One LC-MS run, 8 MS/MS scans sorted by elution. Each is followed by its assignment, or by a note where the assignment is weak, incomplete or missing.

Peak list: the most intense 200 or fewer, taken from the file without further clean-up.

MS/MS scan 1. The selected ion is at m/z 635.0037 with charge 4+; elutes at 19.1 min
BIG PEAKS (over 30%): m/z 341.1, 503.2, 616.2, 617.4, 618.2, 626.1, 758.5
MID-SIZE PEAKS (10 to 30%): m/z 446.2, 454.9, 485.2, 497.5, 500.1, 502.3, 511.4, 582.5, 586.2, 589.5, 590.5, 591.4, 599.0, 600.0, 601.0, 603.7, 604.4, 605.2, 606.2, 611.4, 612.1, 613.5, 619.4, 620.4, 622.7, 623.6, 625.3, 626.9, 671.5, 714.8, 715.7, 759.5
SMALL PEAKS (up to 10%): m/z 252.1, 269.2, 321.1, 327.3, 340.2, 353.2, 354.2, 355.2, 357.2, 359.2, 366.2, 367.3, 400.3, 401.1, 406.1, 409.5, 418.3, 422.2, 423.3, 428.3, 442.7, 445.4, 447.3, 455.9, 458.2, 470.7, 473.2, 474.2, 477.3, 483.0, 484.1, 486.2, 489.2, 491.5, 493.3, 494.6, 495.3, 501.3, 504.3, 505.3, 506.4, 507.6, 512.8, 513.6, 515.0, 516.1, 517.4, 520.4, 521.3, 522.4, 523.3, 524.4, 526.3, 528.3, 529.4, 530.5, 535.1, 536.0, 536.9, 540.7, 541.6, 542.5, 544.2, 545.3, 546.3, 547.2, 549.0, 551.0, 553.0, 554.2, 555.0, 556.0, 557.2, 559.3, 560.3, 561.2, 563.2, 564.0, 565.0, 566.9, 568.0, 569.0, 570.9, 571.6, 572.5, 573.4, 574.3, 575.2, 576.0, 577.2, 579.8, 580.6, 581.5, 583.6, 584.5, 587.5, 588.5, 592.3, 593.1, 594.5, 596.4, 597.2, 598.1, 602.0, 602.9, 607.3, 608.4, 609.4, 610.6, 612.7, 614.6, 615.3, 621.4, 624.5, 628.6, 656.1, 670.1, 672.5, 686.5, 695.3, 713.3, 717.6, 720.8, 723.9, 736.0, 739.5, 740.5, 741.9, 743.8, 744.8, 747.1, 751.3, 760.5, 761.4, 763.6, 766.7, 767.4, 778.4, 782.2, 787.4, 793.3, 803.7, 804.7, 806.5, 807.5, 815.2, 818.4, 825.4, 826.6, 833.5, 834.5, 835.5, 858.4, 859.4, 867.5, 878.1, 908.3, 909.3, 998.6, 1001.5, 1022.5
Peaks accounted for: none
Proposed peptide: unidentified

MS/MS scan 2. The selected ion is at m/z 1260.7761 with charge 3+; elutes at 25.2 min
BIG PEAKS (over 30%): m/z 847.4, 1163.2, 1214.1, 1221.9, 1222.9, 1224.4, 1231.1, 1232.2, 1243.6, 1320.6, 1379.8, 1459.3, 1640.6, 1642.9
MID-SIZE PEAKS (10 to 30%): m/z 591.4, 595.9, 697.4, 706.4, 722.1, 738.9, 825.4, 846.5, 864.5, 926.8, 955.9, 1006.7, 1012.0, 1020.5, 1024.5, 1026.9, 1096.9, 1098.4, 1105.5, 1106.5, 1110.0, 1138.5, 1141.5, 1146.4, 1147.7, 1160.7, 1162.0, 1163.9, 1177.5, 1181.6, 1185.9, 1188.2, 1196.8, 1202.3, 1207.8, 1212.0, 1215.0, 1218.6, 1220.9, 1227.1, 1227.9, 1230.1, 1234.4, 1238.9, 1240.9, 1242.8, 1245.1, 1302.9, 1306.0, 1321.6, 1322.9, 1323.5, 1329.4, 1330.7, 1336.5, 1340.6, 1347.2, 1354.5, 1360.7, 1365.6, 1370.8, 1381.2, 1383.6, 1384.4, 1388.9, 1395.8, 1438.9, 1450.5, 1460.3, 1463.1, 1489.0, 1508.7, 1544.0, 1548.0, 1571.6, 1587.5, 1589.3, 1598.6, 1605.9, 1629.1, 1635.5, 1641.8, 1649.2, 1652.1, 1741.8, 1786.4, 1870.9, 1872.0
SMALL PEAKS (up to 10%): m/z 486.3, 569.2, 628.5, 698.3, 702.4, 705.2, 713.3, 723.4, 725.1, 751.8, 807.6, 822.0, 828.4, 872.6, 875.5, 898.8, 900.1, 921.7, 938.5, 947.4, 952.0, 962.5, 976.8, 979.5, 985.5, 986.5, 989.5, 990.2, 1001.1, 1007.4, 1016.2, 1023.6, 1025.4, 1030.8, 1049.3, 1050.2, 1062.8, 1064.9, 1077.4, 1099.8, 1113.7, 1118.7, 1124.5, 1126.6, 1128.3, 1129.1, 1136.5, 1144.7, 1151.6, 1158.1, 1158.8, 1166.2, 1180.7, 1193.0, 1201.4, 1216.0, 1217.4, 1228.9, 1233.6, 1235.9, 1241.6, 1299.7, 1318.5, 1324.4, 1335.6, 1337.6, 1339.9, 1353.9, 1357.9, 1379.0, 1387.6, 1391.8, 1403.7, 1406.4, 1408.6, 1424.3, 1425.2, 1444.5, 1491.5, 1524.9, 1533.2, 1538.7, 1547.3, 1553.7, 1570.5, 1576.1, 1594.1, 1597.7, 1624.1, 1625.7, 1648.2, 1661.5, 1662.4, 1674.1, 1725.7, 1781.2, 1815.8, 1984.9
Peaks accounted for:
y5	697.4
y6	825.4
y8	1136.5
y10	1320.6
y13++	898.8
y15++	1020.5
y17++	1105.5
y19++	1214.1
y21++	1335.6
y22++	1379.0
y23++	1459.3
y24++	1508.7
b9	1024.5
b12	1354.5
b14	1571.6
b18	1984.9
b21++	1231.1
b12-H2O	1336.5
b21-H2O++ or y30-H2O+++	1221.9
y5 iso1	698.3
y10 iso1	1321.6
b12-H2O iso1	1337.6
Proposed peptide: VNSC[+57.0215]C[+57.0215]GSVC[+57.0215]SDQGC[+57.0215]GLENC[+57.0215]C[+57.0215]RPSC[+57.0215]C[+47.9847]QTTC[+57.0215]C[+57.0215]R, probability 35%

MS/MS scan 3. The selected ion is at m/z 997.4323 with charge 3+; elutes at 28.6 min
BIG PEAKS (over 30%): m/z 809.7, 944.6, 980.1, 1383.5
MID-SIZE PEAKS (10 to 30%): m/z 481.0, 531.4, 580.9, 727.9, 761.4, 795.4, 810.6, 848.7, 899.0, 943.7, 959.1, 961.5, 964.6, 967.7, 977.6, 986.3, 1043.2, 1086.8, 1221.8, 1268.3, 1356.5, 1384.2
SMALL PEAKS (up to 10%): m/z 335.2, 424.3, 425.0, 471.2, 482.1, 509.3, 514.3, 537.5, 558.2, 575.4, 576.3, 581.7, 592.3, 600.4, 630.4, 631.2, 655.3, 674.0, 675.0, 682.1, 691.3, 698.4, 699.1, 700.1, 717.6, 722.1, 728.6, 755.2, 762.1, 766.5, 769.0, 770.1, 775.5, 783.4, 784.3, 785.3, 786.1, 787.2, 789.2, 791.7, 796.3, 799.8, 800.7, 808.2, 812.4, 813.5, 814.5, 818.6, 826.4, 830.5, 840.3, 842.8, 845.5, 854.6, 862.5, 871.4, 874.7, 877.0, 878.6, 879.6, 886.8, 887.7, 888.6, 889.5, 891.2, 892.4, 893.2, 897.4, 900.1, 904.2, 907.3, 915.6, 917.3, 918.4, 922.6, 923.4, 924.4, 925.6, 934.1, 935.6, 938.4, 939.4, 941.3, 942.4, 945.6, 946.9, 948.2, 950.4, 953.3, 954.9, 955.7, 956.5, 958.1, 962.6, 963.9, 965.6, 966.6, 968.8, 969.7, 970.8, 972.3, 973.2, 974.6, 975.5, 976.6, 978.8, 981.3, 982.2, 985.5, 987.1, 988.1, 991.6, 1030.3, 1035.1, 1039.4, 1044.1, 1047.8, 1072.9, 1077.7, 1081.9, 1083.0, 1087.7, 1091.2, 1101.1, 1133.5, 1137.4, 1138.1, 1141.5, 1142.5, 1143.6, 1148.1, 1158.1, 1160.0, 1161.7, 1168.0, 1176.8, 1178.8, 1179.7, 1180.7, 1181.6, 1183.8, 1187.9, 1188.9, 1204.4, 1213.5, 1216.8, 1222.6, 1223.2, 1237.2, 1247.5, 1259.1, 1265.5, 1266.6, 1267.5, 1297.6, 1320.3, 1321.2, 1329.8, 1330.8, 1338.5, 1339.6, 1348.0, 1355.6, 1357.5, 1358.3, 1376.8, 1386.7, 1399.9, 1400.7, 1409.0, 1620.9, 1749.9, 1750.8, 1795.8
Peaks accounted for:
y2	335.2
y4	531.4
y7++	481.0
y8++	537.5
y9++	580.9
y11++	674.0
y14++	809.7
y16++	967.7
y17++	1043.2
y18++	1086.8
y19++	1137.4
y22+++	899.0
y23++	1383.5
y23+++	922.6
b11-NH3	1356.5
b11-NH3 iso1	1357.5
Proposed peptide: QPAC[+57.0215]C[+57.0215]TTSC[+47.9847]C[+57.0215]RPSSSVSLLC[+57.0215]RPVC[+57.0215]R, probability 90%
Mods: carbamidomethylation on C4, carbamidomethylation on C5, trioxidation on C9, carbamidomethylation on C10, carbamidomethylation on C20 and carbamidomethylation on C24 | Precursor error: -0.1 ppm

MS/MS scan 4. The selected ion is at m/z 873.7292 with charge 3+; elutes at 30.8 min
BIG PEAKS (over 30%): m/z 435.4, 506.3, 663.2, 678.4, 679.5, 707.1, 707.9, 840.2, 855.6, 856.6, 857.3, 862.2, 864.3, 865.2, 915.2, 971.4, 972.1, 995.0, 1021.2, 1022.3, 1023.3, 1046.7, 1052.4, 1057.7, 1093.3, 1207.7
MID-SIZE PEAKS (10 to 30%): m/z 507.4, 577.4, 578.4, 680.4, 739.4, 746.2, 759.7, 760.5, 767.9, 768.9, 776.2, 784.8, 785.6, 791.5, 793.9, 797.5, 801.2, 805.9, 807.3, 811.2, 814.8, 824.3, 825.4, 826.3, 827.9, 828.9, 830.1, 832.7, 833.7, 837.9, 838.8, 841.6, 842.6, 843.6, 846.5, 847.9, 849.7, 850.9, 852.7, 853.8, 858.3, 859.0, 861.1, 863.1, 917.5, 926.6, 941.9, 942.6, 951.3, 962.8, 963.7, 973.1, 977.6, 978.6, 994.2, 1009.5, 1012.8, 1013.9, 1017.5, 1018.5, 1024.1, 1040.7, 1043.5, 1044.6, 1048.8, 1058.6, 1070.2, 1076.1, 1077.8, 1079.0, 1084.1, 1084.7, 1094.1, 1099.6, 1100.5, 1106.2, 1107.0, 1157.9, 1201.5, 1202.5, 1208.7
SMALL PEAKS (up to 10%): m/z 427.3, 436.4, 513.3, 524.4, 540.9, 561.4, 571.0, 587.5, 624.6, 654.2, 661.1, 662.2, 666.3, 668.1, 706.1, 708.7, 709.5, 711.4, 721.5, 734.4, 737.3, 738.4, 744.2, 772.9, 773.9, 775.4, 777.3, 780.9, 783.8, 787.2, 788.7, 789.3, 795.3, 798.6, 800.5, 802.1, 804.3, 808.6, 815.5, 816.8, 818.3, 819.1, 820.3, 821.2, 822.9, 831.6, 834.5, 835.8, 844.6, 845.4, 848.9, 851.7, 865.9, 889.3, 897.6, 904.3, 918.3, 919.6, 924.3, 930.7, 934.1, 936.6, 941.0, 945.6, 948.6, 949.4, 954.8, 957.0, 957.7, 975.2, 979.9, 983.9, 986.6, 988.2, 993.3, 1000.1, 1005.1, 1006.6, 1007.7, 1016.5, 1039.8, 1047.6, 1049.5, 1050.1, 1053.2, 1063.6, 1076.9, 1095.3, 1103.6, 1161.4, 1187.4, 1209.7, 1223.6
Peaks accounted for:
y3	435.4
y4	506.3
y5	577.4
y6	678.4
y7	791.5
y12++	707.1
y14++	833.7
y15++	862.2
y17++	977.6
y18++	1021.2
y19++	1077.8
y20++	1157.9
b6	666.3
b8	897.6
b11	1207.7
b14++	759.7
b16++	915.2
b17++	971.4
b19++	1057.7
b20++	1093.3
y3 iso1	436.4
y4 iso1	507.4
y5 iso1	578.4
y6 iso1	679.5
b11 iso1	1208.7
Proposed peptide: AFSC[+57.0215]ISAC[+57.0215]GPRPGRC[+47.9847]C[+57.0215]ITAAPYR, probability 85%
Mods: carbamidomethylation on C4, carbamidomethylation on C8, trioxidation on C15 and carbamidomethylation on C16 | Precursor error: +1.8 ppm

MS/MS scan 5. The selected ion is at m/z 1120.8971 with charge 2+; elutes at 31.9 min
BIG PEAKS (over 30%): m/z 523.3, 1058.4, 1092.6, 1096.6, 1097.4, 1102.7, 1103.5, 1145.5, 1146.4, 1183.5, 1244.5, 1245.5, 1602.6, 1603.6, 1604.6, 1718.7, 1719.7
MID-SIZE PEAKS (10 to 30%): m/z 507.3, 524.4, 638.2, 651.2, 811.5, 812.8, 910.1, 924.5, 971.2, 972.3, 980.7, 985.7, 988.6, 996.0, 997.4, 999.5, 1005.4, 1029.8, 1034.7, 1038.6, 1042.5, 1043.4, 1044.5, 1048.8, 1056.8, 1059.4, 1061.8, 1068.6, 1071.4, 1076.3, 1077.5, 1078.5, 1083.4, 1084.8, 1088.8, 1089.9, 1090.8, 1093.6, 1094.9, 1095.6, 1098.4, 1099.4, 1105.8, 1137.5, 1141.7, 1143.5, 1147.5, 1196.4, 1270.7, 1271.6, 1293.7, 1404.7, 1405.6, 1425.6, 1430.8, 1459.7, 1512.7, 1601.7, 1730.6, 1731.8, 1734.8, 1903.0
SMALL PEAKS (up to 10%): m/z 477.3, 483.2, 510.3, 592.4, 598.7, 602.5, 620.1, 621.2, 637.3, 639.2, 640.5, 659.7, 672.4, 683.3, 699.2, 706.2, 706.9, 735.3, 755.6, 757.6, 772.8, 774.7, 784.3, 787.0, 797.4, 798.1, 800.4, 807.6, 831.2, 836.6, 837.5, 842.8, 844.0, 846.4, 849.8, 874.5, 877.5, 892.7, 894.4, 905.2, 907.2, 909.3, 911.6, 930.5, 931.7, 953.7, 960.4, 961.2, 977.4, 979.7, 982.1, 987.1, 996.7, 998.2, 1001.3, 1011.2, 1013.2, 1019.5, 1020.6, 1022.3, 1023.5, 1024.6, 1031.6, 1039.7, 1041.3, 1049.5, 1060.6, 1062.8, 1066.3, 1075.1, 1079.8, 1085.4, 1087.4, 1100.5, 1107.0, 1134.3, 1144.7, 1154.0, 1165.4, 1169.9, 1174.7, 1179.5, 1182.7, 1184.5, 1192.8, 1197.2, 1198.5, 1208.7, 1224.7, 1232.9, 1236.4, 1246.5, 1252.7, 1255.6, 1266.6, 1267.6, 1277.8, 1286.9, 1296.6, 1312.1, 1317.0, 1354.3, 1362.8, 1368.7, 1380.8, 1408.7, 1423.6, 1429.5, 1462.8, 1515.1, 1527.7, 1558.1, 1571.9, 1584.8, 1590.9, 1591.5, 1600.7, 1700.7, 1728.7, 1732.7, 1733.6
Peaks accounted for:
y4	523.3
y5	651.2
y6	811.5
y7	971.2
y8	1058.4
y9	1145.5
y10	1244.5
y13	1602.6
b4	510.3
b7	837.5
b8	997.4
b9	1096.6
b10	1183.5
b11	1270.7
b12	1430.8
b14	1718.7
b16	1903.0
b5-H2O	621.2
b9-H2O	1078.5
b11-H2O	1252.7
b14-H2O	1700.7
y4 iso1	524.4
y7 iso1	972.3
y8 iso1	1059.4
b9 iso1	1097.4
y9 iso1	1146.4
b10 iso1	1184.5
y10 iso1	1245.5
b11 iso1	1271.6
y13 iso1	1603.6
b14 iso1	1719.7
Proposed peptide: TTC[+57.0215]FQ[+0.9840]PTC[+57.0215]VSSC[+57.0215]C[+57.0215]QPSC[+57.0215]C[+57.0215], probability 85%
Mods: carbamidomethylation on C3, deamidation on Q5, carbamidomethylation on C8, carbamidomethylation on C12, carbamidomethylation on C13, carbamidomethylation on C17 and carbamidomethylation on C18 | Precursor error: +1.1 ppm

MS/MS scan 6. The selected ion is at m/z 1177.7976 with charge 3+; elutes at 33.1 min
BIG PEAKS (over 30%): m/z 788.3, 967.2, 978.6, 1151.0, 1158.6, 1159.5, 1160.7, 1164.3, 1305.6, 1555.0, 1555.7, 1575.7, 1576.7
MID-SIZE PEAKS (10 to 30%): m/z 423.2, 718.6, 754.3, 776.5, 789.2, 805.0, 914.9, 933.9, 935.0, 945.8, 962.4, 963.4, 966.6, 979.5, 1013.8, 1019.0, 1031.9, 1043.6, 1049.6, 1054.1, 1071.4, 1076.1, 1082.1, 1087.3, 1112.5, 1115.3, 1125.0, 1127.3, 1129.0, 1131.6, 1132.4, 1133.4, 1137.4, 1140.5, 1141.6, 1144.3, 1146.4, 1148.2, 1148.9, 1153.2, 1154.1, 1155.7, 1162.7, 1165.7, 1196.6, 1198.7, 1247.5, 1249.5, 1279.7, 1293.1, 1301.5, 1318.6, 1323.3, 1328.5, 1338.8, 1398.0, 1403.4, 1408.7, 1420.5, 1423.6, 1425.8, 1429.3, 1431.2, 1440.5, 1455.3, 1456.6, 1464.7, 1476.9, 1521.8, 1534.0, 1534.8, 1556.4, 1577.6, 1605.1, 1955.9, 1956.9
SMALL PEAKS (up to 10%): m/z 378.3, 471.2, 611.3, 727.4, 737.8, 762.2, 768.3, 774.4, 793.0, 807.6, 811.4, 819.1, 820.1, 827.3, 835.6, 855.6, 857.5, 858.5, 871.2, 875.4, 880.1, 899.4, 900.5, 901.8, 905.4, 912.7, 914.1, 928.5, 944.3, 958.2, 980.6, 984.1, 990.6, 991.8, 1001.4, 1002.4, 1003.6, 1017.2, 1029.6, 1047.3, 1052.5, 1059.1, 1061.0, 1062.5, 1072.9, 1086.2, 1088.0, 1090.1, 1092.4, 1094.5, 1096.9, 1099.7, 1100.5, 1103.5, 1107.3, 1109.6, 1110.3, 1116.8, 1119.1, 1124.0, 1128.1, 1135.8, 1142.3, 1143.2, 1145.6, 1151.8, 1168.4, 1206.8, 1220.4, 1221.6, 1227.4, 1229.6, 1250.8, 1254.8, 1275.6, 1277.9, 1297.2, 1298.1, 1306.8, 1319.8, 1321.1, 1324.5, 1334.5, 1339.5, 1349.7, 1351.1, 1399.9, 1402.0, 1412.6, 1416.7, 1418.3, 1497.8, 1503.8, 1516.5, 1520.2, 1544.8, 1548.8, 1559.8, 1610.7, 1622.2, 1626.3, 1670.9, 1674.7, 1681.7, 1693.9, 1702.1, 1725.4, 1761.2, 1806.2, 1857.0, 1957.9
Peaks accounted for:
y9	899.4
y11	1160.7
y12	1247.5
y15	1575.7
y15++	788.3
y16	1674.7
y25++	1456.6
y27++	1555.0
b3	423.2
b9	1227.4
b11	1423.6
b15	1955.9
b15++	978.6
b17++	1062.5
y15 iso1	1576.7
b15 iso1	1956.9
Proposed peptide: C[+57.0215]YVPVC[+57.0215]C[+57.0215]C[+57.0215]KPVC[+57.0215]SWVPAC[+57.0215]SC[+57.0215]TSC[+57.0215]GSC[+57.0215]GGSK with an M+1 precursor, probability 85%
Mods: carbamidomethylation on C1, carbamidomethylation on C6, carbamidomethylation on C7, carbamidomethylation on C8, carbamidomethylation on C12, carbamidomethylation on C18, carbamidomethylation on C20, carbamidomethylation on C23 and carbamidomethylation on C26

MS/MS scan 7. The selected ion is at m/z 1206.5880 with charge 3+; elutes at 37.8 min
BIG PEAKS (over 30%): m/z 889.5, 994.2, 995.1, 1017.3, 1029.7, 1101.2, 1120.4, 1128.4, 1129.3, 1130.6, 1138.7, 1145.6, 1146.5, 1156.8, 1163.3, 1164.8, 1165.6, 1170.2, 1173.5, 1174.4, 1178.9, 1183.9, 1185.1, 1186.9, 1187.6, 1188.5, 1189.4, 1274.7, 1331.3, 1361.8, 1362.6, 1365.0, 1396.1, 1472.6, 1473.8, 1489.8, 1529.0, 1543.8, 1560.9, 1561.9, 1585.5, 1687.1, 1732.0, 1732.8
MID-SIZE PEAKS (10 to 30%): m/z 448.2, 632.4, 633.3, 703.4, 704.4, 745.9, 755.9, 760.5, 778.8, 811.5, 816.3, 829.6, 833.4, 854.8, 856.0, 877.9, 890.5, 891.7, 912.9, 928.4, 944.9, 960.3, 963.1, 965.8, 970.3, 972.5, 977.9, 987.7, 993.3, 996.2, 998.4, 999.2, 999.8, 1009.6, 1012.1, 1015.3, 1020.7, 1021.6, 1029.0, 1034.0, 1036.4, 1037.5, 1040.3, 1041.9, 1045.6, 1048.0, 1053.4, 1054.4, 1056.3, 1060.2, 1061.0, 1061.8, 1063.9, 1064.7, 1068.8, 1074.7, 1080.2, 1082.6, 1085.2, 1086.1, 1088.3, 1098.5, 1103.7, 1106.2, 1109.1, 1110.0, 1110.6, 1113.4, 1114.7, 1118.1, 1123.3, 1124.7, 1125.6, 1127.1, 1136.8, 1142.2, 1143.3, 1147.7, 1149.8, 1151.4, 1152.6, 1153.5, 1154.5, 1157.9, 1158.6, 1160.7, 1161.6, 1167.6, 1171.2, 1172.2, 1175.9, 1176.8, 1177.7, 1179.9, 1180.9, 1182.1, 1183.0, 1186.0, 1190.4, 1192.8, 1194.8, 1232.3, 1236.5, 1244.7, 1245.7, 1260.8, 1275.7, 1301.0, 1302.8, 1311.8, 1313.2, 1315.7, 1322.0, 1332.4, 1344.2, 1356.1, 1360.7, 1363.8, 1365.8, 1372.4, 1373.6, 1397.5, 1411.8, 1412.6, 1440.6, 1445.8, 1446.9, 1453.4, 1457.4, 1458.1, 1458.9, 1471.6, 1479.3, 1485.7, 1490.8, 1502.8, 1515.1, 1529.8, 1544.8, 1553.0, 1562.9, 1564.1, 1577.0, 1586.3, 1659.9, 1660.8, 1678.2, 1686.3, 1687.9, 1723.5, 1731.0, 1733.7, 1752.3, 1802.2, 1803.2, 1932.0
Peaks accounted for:
y6	632.4
y7	703.4
y9	889.5
y11	1145.6
y12	1274.7
y13	1361.8
y14	1489.8
y15	1560.9
y16	1659.9
y17	1731.0
y25++	1331.3
b11	1244.7
b13	1445.8
b20++	1064.7
b22++	1172.2
b24++	1301.0
b25++	1365.0
b29++	1529.0
b30++	1585.5
b8-NH3	811.5
y7 iso1	704.4
y9 iso1	890.5
y11 iso1	1146.5
b11 iso1	1245.7
y12 iso1	1275.7
y13 iso1	1362.6
y14 iso1	1490.8
y15 iso1	1561.9
y16 iso1	1660.8
Proposed peptide: LTAEVENAKC[+57.0215]QNSKLEAAVAQSEQQGEAALSDAR with an M+1 precursor, probability 65%; else LTAEVENAKC[+57.0215]QNSKLEAAVAQSEQ[+0.9840]QGEAALSDAR, probability 15%

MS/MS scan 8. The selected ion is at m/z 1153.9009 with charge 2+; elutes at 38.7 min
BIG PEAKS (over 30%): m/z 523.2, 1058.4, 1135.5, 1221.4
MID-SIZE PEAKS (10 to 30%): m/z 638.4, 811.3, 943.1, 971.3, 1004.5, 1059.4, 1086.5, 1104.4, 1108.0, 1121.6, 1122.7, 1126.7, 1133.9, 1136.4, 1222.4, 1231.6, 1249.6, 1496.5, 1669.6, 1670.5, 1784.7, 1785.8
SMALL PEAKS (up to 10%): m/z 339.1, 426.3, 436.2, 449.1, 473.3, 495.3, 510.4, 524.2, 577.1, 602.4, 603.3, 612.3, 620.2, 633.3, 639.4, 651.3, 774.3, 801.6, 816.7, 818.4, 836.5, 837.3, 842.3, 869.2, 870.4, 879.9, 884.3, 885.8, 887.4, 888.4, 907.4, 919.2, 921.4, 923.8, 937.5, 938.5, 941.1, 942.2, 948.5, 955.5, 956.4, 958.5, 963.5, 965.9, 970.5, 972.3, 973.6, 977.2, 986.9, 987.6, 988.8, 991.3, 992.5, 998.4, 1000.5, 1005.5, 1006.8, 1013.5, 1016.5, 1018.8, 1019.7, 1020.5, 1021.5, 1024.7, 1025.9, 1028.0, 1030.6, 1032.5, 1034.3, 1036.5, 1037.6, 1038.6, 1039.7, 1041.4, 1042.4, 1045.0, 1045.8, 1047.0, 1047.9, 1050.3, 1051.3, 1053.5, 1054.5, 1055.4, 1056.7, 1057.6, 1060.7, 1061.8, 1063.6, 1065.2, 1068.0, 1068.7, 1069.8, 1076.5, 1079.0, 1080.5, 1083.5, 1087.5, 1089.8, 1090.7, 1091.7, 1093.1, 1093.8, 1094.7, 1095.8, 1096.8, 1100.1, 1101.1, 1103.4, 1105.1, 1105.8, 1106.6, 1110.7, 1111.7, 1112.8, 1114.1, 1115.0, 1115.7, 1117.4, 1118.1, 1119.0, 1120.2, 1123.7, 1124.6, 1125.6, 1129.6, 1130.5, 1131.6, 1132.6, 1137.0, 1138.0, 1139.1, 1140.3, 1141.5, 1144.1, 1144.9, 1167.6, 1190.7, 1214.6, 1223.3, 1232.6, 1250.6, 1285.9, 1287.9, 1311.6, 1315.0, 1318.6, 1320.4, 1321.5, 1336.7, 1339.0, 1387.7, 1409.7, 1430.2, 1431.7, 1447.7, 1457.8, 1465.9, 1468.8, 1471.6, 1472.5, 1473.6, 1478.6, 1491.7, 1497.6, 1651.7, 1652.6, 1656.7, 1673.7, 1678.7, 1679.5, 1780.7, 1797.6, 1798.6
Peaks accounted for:
y2	339.1
y4	523.2
y5	651.3
y6	811.3
y7	971.3
y8	1058.4
y9	1221.4
y11	1471.6
y13	1669.6
y14	1797.6
b5	638.4
b7	836.5
b9	1086.5
b10	1249.6
b12	1496.5
b13	1656.7
b14	1784.7
y14-NH3	1780.7
b5-H2O	620.2
b7-H2O	818.4
b10-H2O	1231.6
b12-H2O	1478.6
y4 iso1	524.2
b5 iso1	639.4
y7 iso1	972.3
y8 iso1	1059.4
b9 iso1	1087.5
y9 iso1	1222.4
b10-H2O iso1	1232.6
b10 iso1	1250.6
y11 iso1	1472.5
b12 iso1	1497.6
y13 iso1	1670.5
b14 iso1	1785.8
y14 iso1	1798.6
Proposed peptide: TTC[+57.0215]FQPTC[+47.9847]VYSC[+57.0215]C[+57.0215]QPSC[+57.0215]C[+57.0215], probability 90%
Mods: carbamidomethylation on C3, trioxidation on C8, carbamidomethylation on C12, carbamidomethylation on C13, carbamidomethylation on C17 and carbamidomethylation on C18 | Precursor error: -0.2 ppm

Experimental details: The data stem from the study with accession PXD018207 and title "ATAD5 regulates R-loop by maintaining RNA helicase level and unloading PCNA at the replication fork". The sample is from Homo sapiens. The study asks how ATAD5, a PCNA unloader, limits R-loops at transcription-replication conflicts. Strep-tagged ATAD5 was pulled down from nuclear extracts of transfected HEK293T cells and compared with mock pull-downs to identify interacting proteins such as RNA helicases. The sample: strain: HEK293T; material: nuclear extract; extract: Strep-Tactin pull-down. Proteins were proteolysed with trypsin. Recorded with CID fragmentation (instrument: Orbitrap Fusion Lumos). Fragment masses are of low resolution, good to about 0.5 m/z.